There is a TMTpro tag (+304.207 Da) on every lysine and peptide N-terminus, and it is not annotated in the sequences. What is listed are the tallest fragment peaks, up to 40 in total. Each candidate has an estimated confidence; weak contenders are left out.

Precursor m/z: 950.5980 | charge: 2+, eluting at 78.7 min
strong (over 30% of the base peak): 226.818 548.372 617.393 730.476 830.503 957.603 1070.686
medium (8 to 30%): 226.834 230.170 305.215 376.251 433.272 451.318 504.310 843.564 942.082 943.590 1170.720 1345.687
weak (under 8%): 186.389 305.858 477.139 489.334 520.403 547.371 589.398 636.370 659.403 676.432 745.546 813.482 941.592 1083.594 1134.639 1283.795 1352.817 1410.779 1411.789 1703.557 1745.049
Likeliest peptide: QALILNLPGQPK (near certain, 99%)
Chemical formula: C75[13C]14H152N18[15N]4O22; Matched intensity: 74%; Precursor neutral mass: 1899.181 Da
Peaks accounted for: y1+ +K 451.318; y2+ +P 548.372; y3+ +Q 676.432; y5+ +PG 830.503; y6+ +L 943.590; y8+ +LN 1170.720; y9+ +I 1283.795; b1+ +Q 433.272; b2+ +A 504.310; b3+ +L 617.393; b4+ +I 730.476; b5+ +L 843.564; b6+ +N 957.603; b7+ +L 1070.686; b10+ +PGQ 1352.817; y3-NH3+ 659.403; y5-NH3+ 813.482; a3+ 589.398; p-H2O++ 941.592; p-NH3++ 942.082; tag ion 305.215

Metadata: Protease for the digest: trypsin. Instrument: Orbitrap Fusion Lumos.